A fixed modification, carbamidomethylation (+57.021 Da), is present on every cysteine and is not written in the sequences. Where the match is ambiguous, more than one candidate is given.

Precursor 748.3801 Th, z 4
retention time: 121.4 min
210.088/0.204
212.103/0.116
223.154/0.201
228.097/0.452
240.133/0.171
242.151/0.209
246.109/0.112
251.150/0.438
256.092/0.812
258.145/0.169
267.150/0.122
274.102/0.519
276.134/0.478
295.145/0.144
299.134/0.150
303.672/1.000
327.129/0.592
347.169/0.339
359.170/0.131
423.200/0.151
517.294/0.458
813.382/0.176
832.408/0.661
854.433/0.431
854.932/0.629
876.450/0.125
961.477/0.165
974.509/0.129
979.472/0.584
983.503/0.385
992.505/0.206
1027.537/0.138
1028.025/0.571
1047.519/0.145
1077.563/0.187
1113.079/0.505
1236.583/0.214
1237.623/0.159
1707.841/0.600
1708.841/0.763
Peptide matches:
  DGTAFFQAVAFKPNFIEKFGEEAGLEK [0.60]
Fragment assignments: 256.092: b3-H2O+ | 1708.841: y15+ isotope | 832.408: y8+ | 854.932: y15++ isotope | 1707.841: y15+ | 327.129: b4-H2O+ | 979.472: y9+ | 274.102: b3+ | 276.134: FQ internal | 517.294: y5+ | 854.433: y15++ | 983.503: y17-NH3++ | 347.169: FQA internal | 242.151: AVA internal | 258.145: y2-H2O+ | 961.477: y9-H2O+ | 1237.623: b22++ | 423.200: FFQ internal | 295.145: FF internal | 1027.537: y18++ | 359.170: PNF internal | 267.150: FF-CO internal | 212.103: PN internal | 246.109: a3+

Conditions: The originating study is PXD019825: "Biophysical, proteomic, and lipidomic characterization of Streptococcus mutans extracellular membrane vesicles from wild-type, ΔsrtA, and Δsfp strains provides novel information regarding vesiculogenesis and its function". The sample comes from Streptococcus mutans serotype C. Experimental condition: material: cytoplasmic membrane; medium: Terleckyj defined medium; genotype: wild type. Peptides were produced with trypsin as the protease. The instrument was Q Exactive HF.